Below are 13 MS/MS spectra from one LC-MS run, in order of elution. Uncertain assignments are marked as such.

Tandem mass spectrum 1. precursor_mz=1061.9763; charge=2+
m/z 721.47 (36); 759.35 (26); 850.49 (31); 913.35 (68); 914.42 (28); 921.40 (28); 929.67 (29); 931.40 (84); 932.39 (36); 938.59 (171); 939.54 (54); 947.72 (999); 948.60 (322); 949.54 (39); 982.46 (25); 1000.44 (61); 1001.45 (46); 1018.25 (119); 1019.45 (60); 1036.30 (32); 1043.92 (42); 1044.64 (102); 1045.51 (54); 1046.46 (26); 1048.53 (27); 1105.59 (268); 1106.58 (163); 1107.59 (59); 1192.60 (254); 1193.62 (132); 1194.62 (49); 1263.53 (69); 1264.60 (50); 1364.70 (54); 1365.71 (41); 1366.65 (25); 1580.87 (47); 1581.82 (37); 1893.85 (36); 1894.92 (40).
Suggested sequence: TQPTDSETASPSAEGSLSTEK
Est. probability: 45%
Other contenders: TQPTDSETASPSAEGSISTEK, probability 45%
The sequence fits with Ile and with Leu.
Observed mass: 2121.938 Da
Labelled peaks (best match):
m/z 721.47 (36) y7; 759.35 (26) b7; 850.49 (31) y8; 913.35 (68) b9-H2O; 914.42 (28) ?; 921.40 (28) y9; 929.67 (29) ?; 931.40 (84) b9; 932.39 (36) b9 M+1; 938.59 (171) y19-H2O 2+; 939.54 (54) ?; 947.72 (999) y19 2+; 948.60 (322) ?; 949.54 (39) ?; 982.46 (25) ?; 1000.44 (61) b10-H2O; 1001.45 (46) ?; 1018.25 (119) ?; 1019.45 (60) ?; 1036.30 (32) ?; 1043.92 (42) ?; 1044.64 (102) ?; 1045.51 (54) ?; 1046.46 (26) ?; 1048.53 (27) ?; 1105.59 (268) y11; 1106.58 (163) y11 M+1; 1107.59 (59) ?; 1192.60 (254) y12; 1193.62 (132) y12 M+1; 1194.62 (49) ?; 1263.53 (69) y13; 1264.60 (50) y13 M+1; 1364.70 (54) y14; 1365.71 (41) y14 M+1; 1366.65 (25) ?; 1580.87 (47) y16; 1581.82 (37) y16 M+1; 1893.85 (36) y19; 1894.92 (40) y19 M+1.

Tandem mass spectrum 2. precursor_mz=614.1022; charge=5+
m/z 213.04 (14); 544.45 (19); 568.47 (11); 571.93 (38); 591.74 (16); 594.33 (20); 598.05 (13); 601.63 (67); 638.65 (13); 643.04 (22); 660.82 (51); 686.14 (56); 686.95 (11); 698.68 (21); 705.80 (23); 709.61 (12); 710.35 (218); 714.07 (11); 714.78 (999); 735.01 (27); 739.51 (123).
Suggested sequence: IVNTAEHELGHALGLGHNDQQHSVM[Oxidation]QSK
Est. probability: 55%
Other contenders: none of these, probability 45%
Observed mass: 3065.475 Da
Labelled peaks:
m/z 213.04 (14) ?; 544.45 (19) ?; 568.47 (11) ?; 571.93 (38) ?; 591.74 (16) ?; 594.33 (20) ?; 598.05 (13) ?; 601.63 (67) b11 2+; 638.65 (13) ?; 643.04 (22) ?; 660.82 (51) ?; 686.14 (56) ?; 686.95 (11) ?; 698.68 (21) ?; 705.80 (23) ?; 709.61 (12) ?; 710.35 (218) ?; 714.07 (11) ?; 714.78 (999) ?; 735.01 (27) ?; 739.51 (123) ?.

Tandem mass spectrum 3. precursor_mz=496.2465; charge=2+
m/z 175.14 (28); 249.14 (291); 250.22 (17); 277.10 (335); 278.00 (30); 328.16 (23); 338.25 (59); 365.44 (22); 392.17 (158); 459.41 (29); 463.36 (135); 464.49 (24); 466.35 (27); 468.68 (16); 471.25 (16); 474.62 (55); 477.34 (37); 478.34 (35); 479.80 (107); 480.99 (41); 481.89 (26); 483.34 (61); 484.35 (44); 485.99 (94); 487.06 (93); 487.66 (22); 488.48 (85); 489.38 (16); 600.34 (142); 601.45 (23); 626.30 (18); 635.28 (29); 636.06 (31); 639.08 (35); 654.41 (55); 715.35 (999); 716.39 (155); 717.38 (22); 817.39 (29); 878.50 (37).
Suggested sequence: LYDVYYR
Est. probability: 99%
Precursor mass error: -2.7 ppm
Intensity explained: 72%
Bonds covered: 5 of 6
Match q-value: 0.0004
Observed mass: 990.478 Da
Residues whose order the peaks leave open: V4-Y5
Labelled peaks:
m/z 175.14 (28) y1; 249.14 (291) a2; 250.22 (17) ?; 277.10 (335) b2; 278.00 (30) ?; 328.16 (23) ?; 338.25 (59) y2; 365.44 (22) ?; 392.17 (158) b3; 459.41 (29) ?; 463.36 (135) a4; 464.49 (24) ?; 466.35 (27) ?; 468.68 (16) ?; 471.25 (16) ?; 474.62 (55) ?; 477.34 (37) ?; 478.34 (35) ?; 479.80 (107) ?; 480.99 (41) ?; 481.89 (26) ?; 483.34 (61) y3-H2O; 484.35 (44) ?; 485.99 (94) ?; 487.06 (93) ?; 487.66 (22) ?; 488.48 (85) ?; 489.38 (16) ?; 600.34 (142) y4; 601.45 (23) y4 M+1; 626.30 (18) ?; 635.28 (29) ?; 636.06 (31) ?; 639.08 (35) ?; 654.41 (55) b5; 715.35 (999) y5; 716.39 (155) y5 M+1; 717.38 (22) ?; 817.39 (29) b6; 878.50 (37) y6.

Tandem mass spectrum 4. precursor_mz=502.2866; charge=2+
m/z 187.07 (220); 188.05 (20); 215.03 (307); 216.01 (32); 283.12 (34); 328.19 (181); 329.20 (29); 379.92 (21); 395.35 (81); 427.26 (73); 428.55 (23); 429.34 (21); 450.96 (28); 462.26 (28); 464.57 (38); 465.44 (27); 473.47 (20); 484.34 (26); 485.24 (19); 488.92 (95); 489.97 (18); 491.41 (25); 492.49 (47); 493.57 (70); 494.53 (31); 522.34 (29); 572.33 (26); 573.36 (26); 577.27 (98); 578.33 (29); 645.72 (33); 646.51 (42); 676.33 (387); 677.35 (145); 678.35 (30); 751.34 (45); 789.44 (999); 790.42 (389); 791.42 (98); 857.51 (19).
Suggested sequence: TLIVDDVTK
Est. probability: 99%
Precursor mass error: -1.1 ppm
Intensity explained: 76%
Bonds covered: 5 of 8
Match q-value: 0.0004
Observed mass: 1002.559 Da
Residues whose order the peaks leave open: T1-L2, D6-T8
Labelled peaks:
m/z 187.07 (220) a2; 188.05 (20) ?; 215.03 (307) b2; 216.01 (32) ?; 283.12 (34) ?; 328.19 (181) b3; 329.20 (29) ?; 379.92 (21) ?; 395.35 (81) y7 2+; 427.26 (73) b4; 428.55 (23) ?; 429.34 (21) ?; 450.96 (28) ?; 462.26 (28) y4; 464.57 (38) ?; 465.44 (27) ?; 473.47 (20) ?; 484.34 (26) ?; 485.24 (19) ?; 488.92 (95) ?; 489.97 (18) ?; 491.41 (25) ?; 492.49 (47) ?; 493.57 (70) ?; 494.53 (31) ?; 522.34 (29) ?; 572.33 (26) ?; 573.36 (26) ?; 577.27 (98) y5; 578.33 (29) y5 M+1; 645.72 (33) ?; 646.51 (42) ?; 676.33 (387) y6; 677.35 (145) y6 M+1; 678.35 (30) ?; 751.34 (45) ?; 789.44 (999) y7; 790.42 (389) y7 M+1; 791.42 (98) ?; 857.51 (19) b8.

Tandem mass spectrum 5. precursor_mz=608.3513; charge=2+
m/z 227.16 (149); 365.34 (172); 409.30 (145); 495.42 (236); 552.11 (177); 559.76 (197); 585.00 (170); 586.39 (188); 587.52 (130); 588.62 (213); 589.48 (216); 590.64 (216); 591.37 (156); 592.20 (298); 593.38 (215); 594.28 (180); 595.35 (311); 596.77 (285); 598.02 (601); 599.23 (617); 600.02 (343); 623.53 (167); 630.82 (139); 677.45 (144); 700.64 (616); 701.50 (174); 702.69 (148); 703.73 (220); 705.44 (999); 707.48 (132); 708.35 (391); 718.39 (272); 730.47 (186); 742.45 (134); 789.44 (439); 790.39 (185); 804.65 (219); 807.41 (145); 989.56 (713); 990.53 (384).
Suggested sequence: LISIADNQTIK
Est. probability: 90%
Precursor mass error: +0.8 ppm
Intensity explained: 35%
Bonds covered: 4 of 10
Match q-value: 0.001
Observed mass: 1214.688 Da
Residues whose order the peaks leave open: S3-I4, D6-K11
Labelled peaks:
m/z 227.16 (149) b2; 365.34 (172) ?; 409.30 (145) b4-H2O; 495.42 (236) y9 2+; 552.11 (177) y10 2+; 559.76 (197) ?; 585.00 (170) ?; 586.39 (188) y5-NH3; 587.52 (130) ?; 588.62 (213) ?; 589.48 (216) ?; 590.64 (216) ?; 591.37 (156) ?; 592.20 (298) ?; 593.38 (215) ?; 594.28 (180) ?; 595.35 (311) b6-H2O; 596.77 (285) ?; 598.02 (601) ?; 599.23 (617) precursor-H2O 2+; 600.02 (343) ?; 623.53 (167) ?; 630.82 (139) ?; 677.45 (144) ?; 700.64 (616) ?; 701.50 (174) ?; 702.69 (148) ?; 703.73 (220) ?; 705.44 (999) ?; 707.48 (132) ?; 708.35 (391) ?; 718.39 (272) y6; 730.47 (186) ?; 742.45 (134) ?; 789.44 (439) y7; 790.39 (185) y7 M+1; 804.65 (219) ?; 807.41 (145) ?; 989.56 (713) y9; 990.53 (384) y9 M+1.

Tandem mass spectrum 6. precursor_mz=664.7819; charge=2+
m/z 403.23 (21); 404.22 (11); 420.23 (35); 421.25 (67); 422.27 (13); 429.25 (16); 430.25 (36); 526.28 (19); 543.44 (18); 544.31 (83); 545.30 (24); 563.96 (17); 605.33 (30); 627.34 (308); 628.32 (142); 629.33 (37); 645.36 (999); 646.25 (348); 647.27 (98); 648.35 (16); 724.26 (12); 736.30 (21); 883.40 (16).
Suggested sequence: AMNEFMGNMQR
Est. probability: 90%
Precursor mass error: +1.6 ppm
Intensity explained: 3%
Bonds covered: 2 of 10
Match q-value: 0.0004
Protein: Trigger factor (tig, Q8E7Q0)
Location: 317-327
Observed mass: 1327.549 Da
Residues whose order the peaks leave open: A1-F5, G7-R11
Labelled peaks:
m/z 403.23 (21) ?; 404.22 (11) ?; 420.23 (35) ?; 421.25 (67) ?; 422.27 (13) ?; 429.25 (16) ?; 430.25 (36) ?; 526.28 (19) ?; 543.44 (18) ?; 544.31 (83) ?; 545.30 (24) ?; 563.96 (17) ?; 605.33 (30) y5; 627.34 (308) ?; 628.32 (142) ?; 629.33 (37) ?; 645.36 (999) ?; 646.25 (348) ?; 647.27 (98) ?; 648.35 (16) ?; 724.26 (12) b6; 736.30 (21) y6; 883.40 (16) ?.

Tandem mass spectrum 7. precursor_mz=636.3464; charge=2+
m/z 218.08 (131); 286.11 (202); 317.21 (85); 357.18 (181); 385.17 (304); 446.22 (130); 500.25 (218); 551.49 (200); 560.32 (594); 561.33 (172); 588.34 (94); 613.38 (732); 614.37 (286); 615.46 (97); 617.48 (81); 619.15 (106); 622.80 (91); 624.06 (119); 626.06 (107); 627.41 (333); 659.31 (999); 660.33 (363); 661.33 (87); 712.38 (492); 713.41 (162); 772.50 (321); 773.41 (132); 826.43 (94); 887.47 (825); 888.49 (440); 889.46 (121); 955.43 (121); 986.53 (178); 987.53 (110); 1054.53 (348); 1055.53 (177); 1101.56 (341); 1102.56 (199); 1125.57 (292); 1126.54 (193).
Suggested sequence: GIDVDIVNEVAK
Est. probability: 99%
Precursor mass error: +1.1 ppm
Intensity explained: 91%
Bonds covered: 10 of 11
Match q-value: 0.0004
Observed mass: 1270.678 Da
Residues whose order the peaks leave open: G1-I2
Labelled peaks:
m/z 218.08 (131) y2; 286.11 (202) b3; 317.21 (85) y3; 357.18 (181) a4; 385.17 (304) b4; 446.22 (130) y4; 500.25 (218) b5; 551.49 (200) y10 2+; 560.32 (594) y5; 561.33 (172) y5 M+1; 588.34 (94) ?; 613.38 (732) b6; 614.37 (286) b6 M+1; 615.46 (97) ?; 617.48 (81) ?; 619.15 (106) ?; 622.80 (91) ?; 624.06 (119) ?; 626.06 (107) ?; 627.41 (333) precursor-H2O 2+; 659.31 (999) y6; 660.33 (363) y6 M+1; 661.33 (87) ?; 712.38 (492) b7; 713.41 (162) b7 M+1; 772.50 (321) y7; 773.41 (132) y7 M+1; 826.43 (94) b8; 887.47 (825) y8; 888.49 (440) y8 M+1; 889.46 (121) ?; 955.43 (121) b9; 986.53 (178) y9; 987.53 (110) y9 M+1; 1054.53 (348) b10; 1055.53 (177) b10 M+1; 1101.56 (341) y10; 1102.56 (199) y10 M+1; 1125.57 (292) b11; 1126.54 (193) b11 M+1.

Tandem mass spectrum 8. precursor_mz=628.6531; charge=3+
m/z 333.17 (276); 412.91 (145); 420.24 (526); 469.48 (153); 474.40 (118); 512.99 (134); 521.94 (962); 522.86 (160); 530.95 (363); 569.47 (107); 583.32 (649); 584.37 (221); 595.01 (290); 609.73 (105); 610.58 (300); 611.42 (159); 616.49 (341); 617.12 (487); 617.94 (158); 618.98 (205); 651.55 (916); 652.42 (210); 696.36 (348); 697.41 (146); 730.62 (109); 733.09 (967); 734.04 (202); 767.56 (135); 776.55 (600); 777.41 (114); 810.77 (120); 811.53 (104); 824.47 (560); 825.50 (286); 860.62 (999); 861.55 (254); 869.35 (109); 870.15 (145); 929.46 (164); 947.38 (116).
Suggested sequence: IM[Oxidation]NIADDASIQLYSSVK
Est. probability: 90%
Precursor mass error: +1.5 ppm
Intensity explained: 72%
Bonds covered: 8 of 16
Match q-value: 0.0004
Observed mass: 1882.937 Da
Residues whose order the peaks leave open: I1-A8, S15-V16
Labelled peaks:
m/z 333.17 (276) y3; 412.91 (145) y7 2+; 420.24 (526) y4; 469.48 (153) y8 2+; 474.40 (118) b9 2+; 512.99 (134) y9 2+; 521.94 (962) b10-H2O 2+; 522.86 (160) ?; 530.95 (363) b10 2+; 569.47 (107) ?; 583.32 (649) y5; 584.37 (221) y5 M+1; 595.01 (290) b11 2+; 609.73 (105) ?; 610.58 (300) ?; 611.42 (159) ?; 616.49 (341) ?; 617.12 (487) ?; 617.94 (158) ?; 618.98 (205) ?; 651.55 (916) b12 2+; 652.42 (210) ?; 696.36 (348) y6; 697.41 (146) y6 M+1; 730.62 (109) ?; 733.09 (967) b13 2+; 734.04 (202) ?; 767.56 (135) b14-H2O 2+; 776.55 (600) b14 2+; 777.41 (114) ?; 810.77 (120) ?; 811.53 (104) ?; 824.47 (560) y7; 825.50 (286) y7 M+1; 860.62 (999) b16-H2O 2+; 861.55 (254) ?; 869.35 (109) b16 2+; 870.15 (145) ?; 929.46 (164) ?; 947.38 (116) b9.

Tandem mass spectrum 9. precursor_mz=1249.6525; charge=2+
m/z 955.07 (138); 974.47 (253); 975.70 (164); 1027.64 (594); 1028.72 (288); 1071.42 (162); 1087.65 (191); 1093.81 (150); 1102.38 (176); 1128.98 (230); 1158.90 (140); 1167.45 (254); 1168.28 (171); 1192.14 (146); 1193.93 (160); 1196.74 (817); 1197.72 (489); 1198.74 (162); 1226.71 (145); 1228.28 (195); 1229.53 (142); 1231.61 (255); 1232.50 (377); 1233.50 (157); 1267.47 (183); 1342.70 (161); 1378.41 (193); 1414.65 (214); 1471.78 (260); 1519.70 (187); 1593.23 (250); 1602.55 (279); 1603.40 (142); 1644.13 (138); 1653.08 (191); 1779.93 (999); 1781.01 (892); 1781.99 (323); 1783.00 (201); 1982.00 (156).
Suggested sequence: EINFSKPYYISEPTLVVNAEGK
Est. probability: 90%
Precursor mass error: +6.6 ppm
Intensity explained: 31%
Bonds covered: 3 of 21
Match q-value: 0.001
Observed mass: 2497.290 Da
Residues whose order the peaks leave open: E1-K6, P7-S11, P13-K22
Labelled peaks:
m/z 955.07 (138) ?; 974.47 (253) ?; 975.70 (164) ?; 1027.64 (594) y10; 1028.72 (288) y10 M+1; 1071.42 (162) ?; 1087.65 (191) ?; 1093.81 (150) ?; 1102.38 (176) ?; 1128.98 (230) ?; 1158.90 (140) ?; 1167.45 (254) ?; 1168.28 (171) ?; 1192.14 (146) ?; 1193.93 (160) ?; 1196.74 (817) ?; 1197.72 (489) ?; 1198.74 (162) ?; 1226.71 (145) y12-NH3; 1228.28 (195) ?; 1229.53 (142) ?; 1231.61 (255) ?; 1232.50 (377) ?; 1233.50 (157) ?; 1267.47 (183) ?; 1342.70 (161) b11; 1378.41 (193) ?; 1414.65 (214) ?; 1471.78 (260) b12; 1519.70 (187) ?; 1593.23 (250) ?; 1602.55 (279) ?; 1603.40 (142) ?; 1644.13 (138) ?; 1653.08 (191) ?; 1779.93 (999) y16; 1781.01 (892) y16 M+1; 1781.99 (323) ?; 1783.00 (201) ?; 1982.00 (156) ?.

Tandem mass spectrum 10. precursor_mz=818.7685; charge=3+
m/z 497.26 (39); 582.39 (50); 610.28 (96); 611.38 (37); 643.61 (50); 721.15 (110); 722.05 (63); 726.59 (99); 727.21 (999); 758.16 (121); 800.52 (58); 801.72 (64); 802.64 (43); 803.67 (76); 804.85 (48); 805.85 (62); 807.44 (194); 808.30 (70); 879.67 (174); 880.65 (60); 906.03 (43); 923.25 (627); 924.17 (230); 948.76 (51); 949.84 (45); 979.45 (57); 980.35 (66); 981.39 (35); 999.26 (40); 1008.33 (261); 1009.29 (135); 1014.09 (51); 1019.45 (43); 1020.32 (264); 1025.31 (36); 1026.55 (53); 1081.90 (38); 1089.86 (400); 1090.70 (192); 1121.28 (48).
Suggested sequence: YIYGLSNENDPIFTTAVAKPIK
Est. probability: 90%
Precursor mass error: -0.2 ppm
Intensity explained: 57%
Bonds covered: 8 of 21
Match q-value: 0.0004
Observed mass: 2453.284 Da
Residues whose order the peaks leave open: Y1-I2, N7-E8, N9-D10, P11-T15, A16-K22
Labelled peaks:
m/z 497.26 (39) b4; 582.39 (50) ?; 610.28 (96) b5; 611.38 (37) b5 M+1; 643.61 (50) y12 2+; 721.15 (110) ?; 722.05 (63) ?; 726.59 (99) y7; 727.21 (999) y20 3+; 758.16 (121) y14 2+; 800.52 (58) ?; 801.72 (64) ?; 802.64 (43) ?; 803.67 (76) ?; 804.85 (48) ?; 805.85 (62) ?; 807.44 (194) ?; 808.30 (70) ?; 879.67 (174) y16 2+; 880.65 (60) ?; 906.03 (43) ?; 923.25 (627) y17 2+; 924.17 (230) ?; 948.76 (51) ?; 949.84 (45) ?; 979.45 (57) y18 2+; 980.35 (66) ?; 981.39 (35) ?; 999.26 (40) ?; 1008.33 (261) y19 2+; 1009.29 (135) ?; 1014.09 (51) ?; 1019.45 (43) ?; 1020.32 (264) ?; 1025.31 (36) ?; 1026.55 (53) ?; 1081.90 (38) ?; 1089.86 (400) y20 2+; 1090.70 (192) ?; 1121.28 (48) ?.

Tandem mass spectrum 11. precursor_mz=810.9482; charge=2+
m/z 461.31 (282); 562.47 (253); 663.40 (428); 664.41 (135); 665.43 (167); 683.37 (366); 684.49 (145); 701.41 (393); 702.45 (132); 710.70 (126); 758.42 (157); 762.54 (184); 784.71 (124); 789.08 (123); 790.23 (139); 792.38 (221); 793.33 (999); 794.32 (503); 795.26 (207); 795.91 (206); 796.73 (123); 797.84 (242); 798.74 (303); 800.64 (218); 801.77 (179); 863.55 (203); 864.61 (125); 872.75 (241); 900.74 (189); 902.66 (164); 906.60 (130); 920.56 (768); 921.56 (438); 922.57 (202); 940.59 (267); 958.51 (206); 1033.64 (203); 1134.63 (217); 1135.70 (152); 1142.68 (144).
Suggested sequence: ELMLTLGTVTTSLNK
Est. probability: 99%
Precursor mass error: +0.9 ppm
Intensity explained: 52%
Bonds covered: 8 of 14
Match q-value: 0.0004
Protein: HTH marR-type domain-containing protein (gbs0330, Q8E728)
Location: 58-72
Observed mass: 1619.882 Da
Residues whose order the peaks leave open: E1-L4, S12-K15
Labelled peaks:
m/z 461.31 (282) y4; 562.47 (253) y5; 663.40 (428) y6; 664.41 (135) y6 M+1; 665.43 (167) ?; 683.37 (366) b6-H2O; 684.49 (145) b6-H2O M+1; 701.41 (393) b6; 702.45 (132) b6 M+1; 710.70 (126) ?; 758.42 (157) b7; 762.54 (184) y7; 784.71 (124) ?; 789.08 (123) ?; 790.23 (139) ?; 792.38 (221) ?; 793.33 (999) ?; 794.32 (503) ?; 795.26 (207) ?; 795.91 (206) ?; 796.73 (123) ?; 797.84 (242) ?; 798.74 (303) ?; 800.64 (218) ?; 801.77 (179) ?; 863.55 (203) y8; 864.61 (125) y8 M+1; 872.75 (241) ?; 900.74 (189) ?; 902.66 (164) ?; 906.60 (130) ?; 920.56 (768) y9; 921.56 (438) y9 M+1; 922.57 (202) ?; 940.59 (267) b9-H2O; 958.51 (206) b9; 1033.64 (203) y10; 1134.63 (217) y11; 1135.70 (152) y11 M+1; 1142.68 (144) b11-H2O.

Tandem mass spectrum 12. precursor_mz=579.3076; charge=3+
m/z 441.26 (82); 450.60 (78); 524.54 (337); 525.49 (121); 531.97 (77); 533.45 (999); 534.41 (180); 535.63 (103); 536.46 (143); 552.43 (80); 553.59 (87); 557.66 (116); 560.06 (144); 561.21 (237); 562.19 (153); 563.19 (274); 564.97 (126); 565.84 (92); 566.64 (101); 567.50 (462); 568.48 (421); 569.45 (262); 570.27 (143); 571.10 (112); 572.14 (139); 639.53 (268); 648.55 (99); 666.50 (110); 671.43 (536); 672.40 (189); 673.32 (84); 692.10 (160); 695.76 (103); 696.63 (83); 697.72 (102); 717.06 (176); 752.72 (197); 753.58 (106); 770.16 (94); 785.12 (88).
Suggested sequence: VDLIMVGATGLNTFER
Est. probability: 90%
Precursor mass error: +2.0 ppm
Intensity explained: 31%
Bonds covered: 6 of 15
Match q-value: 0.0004
Observed mass: 1734.901 Da
Residues whose order the peaks leave open: V1-I4, M5-V6, G7-T9, G10-L11, T13-F14, E15-R16
Labelled peaks:
m/z 441.26 (82) b4; 450.60 (78) b9 2+; 524.54 (337) ?; 525.49 (121) ?; 531.97 (77) ?; 533.45 (999) y10 2+; 534.41 (180) ?; 535.63 (103) ?; 536.46 (143) ?; 552.43 (80) y4; 553.59 (87) ?; 557.66 (116) ?; 560.06 (144) ?; 561.21 (237) ?; 562.19 (153) ?; 563.19 (274) ?; 564.97 (126) ?; 565.84 (92) ?; 566.64 (101) ?; 567.50 (462) ?; 568.48 (421) ?; 569.45 (262) ?; 570.27 (143) ?; 571.10 (112) ?; 572.14 (139) ?; 639.53 (268) ?; 648.55 (99) y12 2+; 666.50 (110) y5; 671.43 (536) b6; 672.40 (189) b6 M+1; 673.32 (84) ?; 692.10 (160) ?; 695.76 (103) ?; 696.63 (83) ?; 697.72 (102) ?; 717.06 (176) b14 2+; 752.72 (197) ?; 753.58 (106) ?; 770.16 (94) ?; 785.12 (88) ?.

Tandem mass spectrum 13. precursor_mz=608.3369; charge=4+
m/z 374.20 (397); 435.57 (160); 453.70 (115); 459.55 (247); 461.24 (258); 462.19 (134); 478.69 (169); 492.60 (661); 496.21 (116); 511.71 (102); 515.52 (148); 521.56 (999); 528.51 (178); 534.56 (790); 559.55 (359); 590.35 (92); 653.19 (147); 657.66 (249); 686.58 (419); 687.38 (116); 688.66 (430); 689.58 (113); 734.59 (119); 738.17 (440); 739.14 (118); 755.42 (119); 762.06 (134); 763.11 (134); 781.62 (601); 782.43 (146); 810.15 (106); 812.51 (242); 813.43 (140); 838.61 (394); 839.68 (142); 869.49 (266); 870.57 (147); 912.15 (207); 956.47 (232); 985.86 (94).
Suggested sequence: IVGHALESVDGLLAVSGGFFSNLK
Est. probability: 90%
Precursor mass error: +9.5 ppm
Intensity explained: 45%
Bonds covered: 10 of 23
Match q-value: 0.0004
Observed mass: 2429.318 Da
Residues whose order the peaks leave open: I1-V9, D10-L13, N22-K24
Labelled peaks:
m/z 374.20 (397) y3; 435.57 (160) ?; 453.70 (115) b9 2+; 459.55 (247) ?; 461.24 (258) y4; 462.19 (134) ?; 478.69 (169) ?; 492.60 (661) ?; 496.21 (116) ?; 511.71 (102) ?; 515.52 (148) ?; 521.56 (999) ?; 528.51 (178) y10 2+; 534.56 (790) ?; 559.55 (359) ?; 590.35 (92) y5-H2O; 653.19 (147) b13 2+; 657.66 (249) ?; 686.58 (419) ?; 687.38 (116) ?; 688.66 (430) b14 2+; 689.58 (113) ?; 734.59 (119) ?; 738.17 (440) b15 2+; 739.14 (118) ?; 755.42 (119) y6; 762.06 (134) ?; 763.11 (134) y15 2+; 781.62 (601) b16 2+; 782.43 (146) ?; 810.15 (106) b17 2+; 812.51 (242) y7 or y16 2+; 813.43 (140) ?; 838.61 (394) b18 2+; 839.68 (142) ?; 869.49 (266) y8; 870.57 (147) y8 M+1; 912.15 (207) b19 2+; 956.47 (232) y9; 985.86 (94) b20 2+.

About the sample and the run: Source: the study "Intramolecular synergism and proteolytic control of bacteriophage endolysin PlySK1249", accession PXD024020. The study covers Streptococcus agalactiae FSL S3-026 and Streptococcus dysgalactiae subsp. equisimilis SK1249. Proteins were digested with trypsin. Low-resolution MS/MS; allow 0.5 m/z on fragment masses.